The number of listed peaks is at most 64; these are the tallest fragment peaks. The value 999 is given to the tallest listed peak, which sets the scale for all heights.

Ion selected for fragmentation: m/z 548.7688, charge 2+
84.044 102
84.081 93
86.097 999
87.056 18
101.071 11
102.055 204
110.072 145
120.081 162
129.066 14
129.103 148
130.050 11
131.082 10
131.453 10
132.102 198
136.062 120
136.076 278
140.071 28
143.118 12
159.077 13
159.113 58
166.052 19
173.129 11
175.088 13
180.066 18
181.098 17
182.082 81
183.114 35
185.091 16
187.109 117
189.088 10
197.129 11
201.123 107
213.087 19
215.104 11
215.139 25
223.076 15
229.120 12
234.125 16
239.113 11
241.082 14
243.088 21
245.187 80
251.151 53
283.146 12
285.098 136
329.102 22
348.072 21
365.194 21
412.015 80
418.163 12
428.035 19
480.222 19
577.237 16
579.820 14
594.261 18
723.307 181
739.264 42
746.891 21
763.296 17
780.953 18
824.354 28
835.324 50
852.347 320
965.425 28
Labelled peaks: y1 (132.102), y2 (245.187), b2 (251.151), b3 (365.194), b4 (480.222), b5 (594.261), b6 (723.307), b7 (852.347), b8 (965.425), b5-NH3 (577.237), b7-NH3 (835.324), b7-NH3^2+ (418.163), a7 (824.354), imm. E-H2O (84.044), imm. L/I (86.097), imm. N (87.056), imm. E (102.055), imm. H (110.072)
Suggested sequence: IHNDNEELI (confident)
Molecular formula: C46H73N13O18; Calculated mass: 1095.5197 Da; Cleavages seen: 7 of 8; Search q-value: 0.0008; Order taken from the database: I1-H2

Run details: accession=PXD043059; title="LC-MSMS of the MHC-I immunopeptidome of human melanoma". The analysed material came from Homo sapiens. Experimental condition: extract: MHC class I immunoprecipitated peptides. Digestion: none; peptides measured without protease treatment. Spectra were acquired on orbitrap.